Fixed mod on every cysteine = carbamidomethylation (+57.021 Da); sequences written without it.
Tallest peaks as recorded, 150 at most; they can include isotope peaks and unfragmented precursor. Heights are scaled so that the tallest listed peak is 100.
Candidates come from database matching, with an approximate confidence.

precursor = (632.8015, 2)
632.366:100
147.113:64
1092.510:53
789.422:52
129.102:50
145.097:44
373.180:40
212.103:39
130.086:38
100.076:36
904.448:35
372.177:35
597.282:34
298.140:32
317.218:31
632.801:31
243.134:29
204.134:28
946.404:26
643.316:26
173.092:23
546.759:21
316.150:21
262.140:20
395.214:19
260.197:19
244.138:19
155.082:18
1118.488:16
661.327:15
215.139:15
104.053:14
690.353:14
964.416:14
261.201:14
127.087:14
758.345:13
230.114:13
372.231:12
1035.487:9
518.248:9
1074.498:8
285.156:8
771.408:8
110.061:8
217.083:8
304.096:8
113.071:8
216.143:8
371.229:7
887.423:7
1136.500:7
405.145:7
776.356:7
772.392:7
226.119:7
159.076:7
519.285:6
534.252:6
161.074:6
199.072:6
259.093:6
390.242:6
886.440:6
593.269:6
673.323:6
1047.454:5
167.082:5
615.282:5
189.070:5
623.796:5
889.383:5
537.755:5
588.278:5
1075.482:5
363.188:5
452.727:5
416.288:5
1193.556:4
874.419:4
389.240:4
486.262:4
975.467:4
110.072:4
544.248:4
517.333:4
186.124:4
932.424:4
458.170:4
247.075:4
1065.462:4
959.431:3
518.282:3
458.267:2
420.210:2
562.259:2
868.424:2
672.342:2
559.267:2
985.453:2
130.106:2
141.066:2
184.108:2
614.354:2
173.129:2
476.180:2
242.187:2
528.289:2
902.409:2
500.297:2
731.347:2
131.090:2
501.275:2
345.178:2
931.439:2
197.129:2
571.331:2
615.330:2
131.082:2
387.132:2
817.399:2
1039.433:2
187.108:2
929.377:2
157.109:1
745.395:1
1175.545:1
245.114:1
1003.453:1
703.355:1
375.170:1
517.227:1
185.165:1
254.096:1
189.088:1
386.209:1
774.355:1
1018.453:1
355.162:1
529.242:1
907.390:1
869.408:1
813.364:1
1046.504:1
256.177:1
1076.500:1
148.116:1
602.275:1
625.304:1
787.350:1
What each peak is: 147.11 (y1); 262.14 (y2); 363.19 (y3); 420.21 (y4); 534.25 (y5); 690.35 (y6); 789.42 (y7); 395.21 (y7^2+); 904.45 (y8); 452.73 (y8^2+); 1035.49 (y9); 518.25 (y9^2+); 1092.51 (y10); 546.76 (y10^2+); 1193.56 (y11); 597.28 (y11^2+); 173.09 (b2); 230.11 (b3); 476.18 (b5); 731.35 (b7); 902.41 (b9); 1118.49 (b11); 129.10 (y1-H2O); 130.09 (y1-NH3); 245.11 (y2-NH3); 345.18 (y3-H2O); 517.23 (y5-NH3); 672.34 (y6-H2O); 673.32 (y6-NH3); 771.41 (y7-H2O); 772.39 (y7-NH3); 386.21 (y7-H2O^2+); 886.44 (y8-H2O); 887.42 (y8-NH3); 1074.50 (y10-H2O); 1075.48 (y10-NH3); 537.76 (y10-H2O^2+); 1175.55 (y11-H2O); 588.28 (y11-H2O^2+); 155.08 (b2-H2O); 212.10 (b3-H2O); 458.17 (b5-H2O); 985.45 (b10-H2O); 145.10 (a2); 703.36 (a7); 874.42 (a9); 623.80 (parent-H2O^2+); 632.80 (parent^2+); 131.08 (int TG-CO); 141.07 (int TG-H2O); 159.08 (int TG); 161.07 (int GM-CO); 189.07 (int GM); 189.09 (int TD-CO); 199.07 (int TD-H2O); 217.08 (int TD); 247.08 (int MD); 256.18 (int VR); 304.10 (int GMD); 405.15 (int TGMD); 104.05 (Imm-M); 130.11 (y1-H2O 13C); 131.09 (y1-NH3 13C); 148.12 (y1 13C)
Suggested sequence: ATGMDVRNGTDK [near certain]
Mods: none | Theoretical neutral mass: 1263.5877 Da | Share of listed intensity explained: 51% | Backbone bonds with an ion: 11 of 11 | Protein match: Caspase-7 (Casp7, P97864) | Location: 81-92 | Stretches of unproven order: none

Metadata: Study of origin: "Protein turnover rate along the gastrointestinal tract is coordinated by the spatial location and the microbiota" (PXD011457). Sample from Mus musculus. Sample conditions: treatment: germ-free. For digestion, trypsin was used. Frag. method: HCD.